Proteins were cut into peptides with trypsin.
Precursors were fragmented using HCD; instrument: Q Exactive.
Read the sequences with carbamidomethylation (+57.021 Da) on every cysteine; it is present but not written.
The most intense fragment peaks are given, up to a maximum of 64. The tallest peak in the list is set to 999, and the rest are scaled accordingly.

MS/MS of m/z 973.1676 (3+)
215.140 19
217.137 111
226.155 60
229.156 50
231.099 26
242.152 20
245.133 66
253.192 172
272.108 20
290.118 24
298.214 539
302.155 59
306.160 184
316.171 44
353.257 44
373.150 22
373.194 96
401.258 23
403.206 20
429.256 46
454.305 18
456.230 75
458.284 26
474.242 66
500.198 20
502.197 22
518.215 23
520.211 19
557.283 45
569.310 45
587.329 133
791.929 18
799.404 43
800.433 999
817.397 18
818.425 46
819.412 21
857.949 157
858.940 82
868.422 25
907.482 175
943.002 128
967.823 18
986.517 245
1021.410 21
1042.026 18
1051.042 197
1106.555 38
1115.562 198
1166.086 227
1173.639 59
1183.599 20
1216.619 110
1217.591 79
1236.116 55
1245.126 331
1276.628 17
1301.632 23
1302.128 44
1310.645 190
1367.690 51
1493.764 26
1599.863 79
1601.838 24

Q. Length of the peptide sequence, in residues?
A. Its length is 26 residues.

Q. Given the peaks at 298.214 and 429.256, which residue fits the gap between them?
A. The step is 131.042; methionine (M) has residue mass 131.040 and matches it.

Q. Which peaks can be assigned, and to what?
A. 306.16: y2 +MR, 818.43: y6, 474.24: y7++ +E, 1173.64: y9 +IL, 1599.86: y13, 800.43: y13++, 857.95: y14++ +D, 907.48: y15++ +V, 943.00: y16++ +A, 986.52: y17++ +S, 1051.04: y18++ +E, 1115.56: y19++ +E, 1166.09: y20++ +T, 1216.62: y21++ +T, 1245.13: y22++ +G, 1310.65: y23++ +M, 298.21: b3 +IAI, 429.26: b4 +M, 587.33: b6 +GT, 791.93: y13-NH3++, 1042.03: y18-H2O++, 1106.56: y19-H2O++, 1236.12: y22-H2O++, 1301.63: y23-H2O++, 1302.13: y23-NH3++, 569.31: b6-H2O, 799.40: b8-H2O, 401.26: a4, 215.14: internal LT, 217.14: internal IM-CO, 231.10: internal TE, 245.13: internal IM, 272.11: internal MGT-H2O, 290.12: internal MGT, 302.16: internal IMG, 316.17: internal AIM, 373.19: internal AIMG, 403.21: internal IMGT

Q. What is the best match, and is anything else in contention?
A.
1. IAIMGTTEESAVDPLTDILELRNEMR - confident, 99%

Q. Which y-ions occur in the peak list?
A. y2, y6, y7, y9, y13, y14, y15, y16, y17, y18, y19, y20, y21, y22 and y23.

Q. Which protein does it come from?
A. Uncharacterized protein (NEMVEDRAFT_v1g70058, A7S7J4), residues 344 to 369; number of other genes with the same peptide: 2.

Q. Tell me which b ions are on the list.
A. b3, b4 and b6.